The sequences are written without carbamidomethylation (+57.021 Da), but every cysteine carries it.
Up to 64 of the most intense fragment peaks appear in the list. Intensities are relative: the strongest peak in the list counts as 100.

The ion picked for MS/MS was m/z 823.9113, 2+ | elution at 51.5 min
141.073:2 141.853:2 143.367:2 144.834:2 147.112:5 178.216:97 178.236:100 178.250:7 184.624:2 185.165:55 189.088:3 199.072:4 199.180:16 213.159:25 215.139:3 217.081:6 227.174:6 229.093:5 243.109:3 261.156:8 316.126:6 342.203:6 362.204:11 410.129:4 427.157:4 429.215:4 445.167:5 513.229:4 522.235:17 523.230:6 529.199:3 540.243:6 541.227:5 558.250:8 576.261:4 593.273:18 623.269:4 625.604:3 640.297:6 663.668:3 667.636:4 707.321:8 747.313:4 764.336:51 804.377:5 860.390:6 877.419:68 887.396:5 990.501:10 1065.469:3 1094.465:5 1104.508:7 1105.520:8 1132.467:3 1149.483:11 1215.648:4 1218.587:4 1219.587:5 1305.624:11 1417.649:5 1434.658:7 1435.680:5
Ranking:
  VIESNNILGNACTNK (0.99)
Modifications: only the fixed ones
Bond coverage: 12 of 14
Neutral mass: 1645.808 Da
Order not fixed by the main ion series: V1-I2
Peak annotations:
141.073 2 n/a
141.853 2 n/a
143.367 2 n/a
144.834 2 n/a
147.112 5 y(1)+
178.216 97 n/a
178.236 100 n/a
178.250 7 n/a
184.624 2 n/a
185.165 55 a(2)+
189.088 3 ES-CO internal
199.072 4 ES-H2O internal
199.180 16 IL-CO internal
213.159 25 b(2)+
215.139 3 n/a
217.081 6 ES internal
227.174 6 IL internal
229.093 5 NN internal
243.109 3 GNA internal
261.156 8 y(2)+
316.126 6 SNN internal
342.203 6 b(3)+
362.204 11 y(3)+
410.129 4 n/a
427.157 4 n/a
429.215 4 n/a
445.167 5 ESNN internal
513.229 4 n/a
522.235 17 y(4)+
523.230 6 n/a
529.199 3 n/a
540.243 6 n/a
541.227 5 n/a
558.250 8 n/a
576.261 4 n/a
593.273 18 y(5)+
623.269 4 n/a
625.604 3 n/a
640.297 6 b(6)-NH3+
663.668 3 n/a
667.636 4 n/a
707.321 8 y(6)+
747.313 4 y(7)-NH3+
764.336 51 y(7)+
804.377 5 n/a
860.390 6 y(8)-NH3+
877.419 68 y(8)+
887.396 5 n/a
990.501 10 y(9)+
1065.469 3 n/a
1094.465 5 n/a
1104.508 7 n/a
1105.520 8 n/a
1132.467 3 n/a
1149.483 11 n/a
1215.648 4 n/a
1218.587 4 y(11)+
1219.587 5 y(11)+ M+1
1305.624 11 y(12)+
1417.649 5 y(13)-NH3+
1434.658 7 y(13)+
1435.680 5 n/a

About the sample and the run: Organism of origin: Arabidopsis thaliana. The sample: strain: Col-0; method: IP-MS, 140 min gradient, Orbitrap. The protease used was trypsin. The data were collected using HCD fragmentation.